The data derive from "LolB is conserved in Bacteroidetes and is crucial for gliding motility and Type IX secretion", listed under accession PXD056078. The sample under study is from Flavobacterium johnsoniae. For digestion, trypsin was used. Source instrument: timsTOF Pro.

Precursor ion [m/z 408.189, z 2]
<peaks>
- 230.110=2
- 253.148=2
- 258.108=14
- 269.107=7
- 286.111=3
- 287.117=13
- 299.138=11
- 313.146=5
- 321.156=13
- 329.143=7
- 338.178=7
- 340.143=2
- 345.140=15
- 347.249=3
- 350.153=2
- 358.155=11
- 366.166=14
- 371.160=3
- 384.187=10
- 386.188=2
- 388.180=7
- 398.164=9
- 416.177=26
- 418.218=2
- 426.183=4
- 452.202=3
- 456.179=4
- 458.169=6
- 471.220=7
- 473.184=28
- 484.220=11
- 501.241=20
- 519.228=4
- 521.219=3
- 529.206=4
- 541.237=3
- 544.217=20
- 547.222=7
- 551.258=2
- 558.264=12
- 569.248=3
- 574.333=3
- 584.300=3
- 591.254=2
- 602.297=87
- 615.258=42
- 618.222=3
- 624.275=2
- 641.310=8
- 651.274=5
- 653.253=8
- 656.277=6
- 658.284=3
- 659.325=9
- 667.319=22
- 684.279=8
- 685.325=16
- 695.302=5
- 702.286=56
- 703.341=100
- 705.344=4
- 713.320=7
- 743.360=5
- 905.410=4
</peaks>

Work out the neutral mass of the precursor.
Subtract 1.00728 from the m/z and multiply the result by 2: 814.363 Da.

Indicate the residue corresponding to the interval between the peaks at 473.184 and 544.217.
Taking the difference yields 71.033, in agreement with alanine (A), residue mass 71.037.

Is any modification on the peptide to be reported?
Negative.

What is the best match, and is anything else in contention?
ISAADAMH
Match confidence: high

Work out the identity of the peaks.
ion	m/z
internal AAD	258.11
y2-H2O+	269.11
y2+	287.12
internal AADA	329.14
y3-H2O+	340.14
internal SAAD	345.14
y3+	358.16
y4+	473.18
y5+	544.22
y6+	615.26
y7-H2O+	684.28
y7+	702.29

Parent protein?
MFS transporter, DHA2 family, multidrug resistance protein (SAMN05444388_102478, A0A1M6WX80), residues 522 to 529; it is shared, with other genes numbering 1.